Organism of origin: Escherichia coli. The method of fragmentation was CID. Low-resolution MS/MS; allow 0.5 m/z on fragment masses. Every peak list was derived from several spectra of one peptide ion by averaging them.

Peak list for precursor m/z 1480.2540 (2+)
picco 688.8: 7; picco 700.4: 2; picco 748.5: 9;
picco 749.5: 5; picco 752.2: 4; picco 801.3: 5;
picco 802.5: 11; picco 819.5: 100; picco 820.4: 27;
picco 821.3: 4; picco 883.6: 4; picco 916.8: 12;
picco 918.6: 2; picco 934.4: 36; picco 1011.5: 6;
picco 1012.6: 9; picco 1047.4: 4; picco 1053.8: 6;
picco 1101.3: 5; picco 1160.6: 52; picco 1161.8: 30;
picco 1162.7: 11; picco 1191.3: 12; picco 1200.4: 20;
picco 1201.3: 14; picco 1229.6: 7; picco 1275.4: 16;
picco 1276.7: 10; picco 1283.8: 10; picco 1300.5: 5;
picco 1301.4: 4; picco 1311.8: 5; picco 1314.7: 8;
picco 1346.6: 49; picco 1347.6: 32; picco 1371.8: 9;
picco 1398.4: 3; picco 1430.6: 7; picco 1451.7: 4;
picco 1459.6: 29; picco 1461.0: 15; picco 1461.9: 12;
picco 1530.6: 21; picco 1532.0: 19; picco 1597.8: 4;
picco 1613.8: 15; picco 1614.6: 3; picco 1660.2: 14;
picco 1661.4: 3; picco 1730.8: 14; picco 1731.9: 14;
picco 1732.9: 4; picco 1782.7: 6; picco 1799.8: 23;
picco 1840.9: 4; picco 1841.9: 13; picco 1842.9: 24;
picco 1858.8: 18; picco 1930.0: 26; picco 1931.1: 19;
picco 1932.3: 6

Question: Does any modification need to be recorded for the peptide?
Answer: No.

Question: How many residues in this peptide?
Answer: Residue count: 28.

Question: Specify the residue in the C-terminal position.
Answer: R = arginine.

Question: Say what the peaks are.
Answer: 748.5 -> y7 | 749.5 -> y7 isotope | 801.3 -> y8-H2O | 802.5 -> b7 | 819.5 -> y8 | 820.4 -> y8 isotope | 934.4 -> y9 | 1012.6 -> b9-H2O | 1047.4 -> y10 | 1101.3 -> b10 | 1160.6 -> y11 | 1191.3 -> y23-H2O²⁺ | 1200.4 -> y23²⁺ | 1229.6 -> b11 | 1275.4 -> y12 | 1283.8 -> b12-NH3 | 1300.5 -> b12 | 1301.4 -> b12 isotope | 1314.7 -> y25²⁺ | 1346.6 -> y13 | 1347.6 -> y13 isotope | 1459.6 -> y14 | 1530.6 -> y15 | 1613.8 -> b15 | 1730.8 -> y17 | 1731.9 -> y17 isotope | 1782.7 -> b17-NH3 | 1799.8 -> b17 | 1840.9 -> y18-H2O | 1841.9 -> y18-NH3 | 1858.8 -> y18 | 1930.0 -> y19 | 1931.1 -> y19 isotope

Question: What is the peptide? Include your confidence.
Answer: AFLNDKLDLAQAEAIADLIDASSEQAAR, firm

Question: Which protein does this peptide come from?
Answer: tRNA modification GTPase MnmE (mnmE, P25522), residues 115 to 142.

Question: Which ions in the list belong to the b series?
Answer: b7, b10, b11, b12, b15 and b17.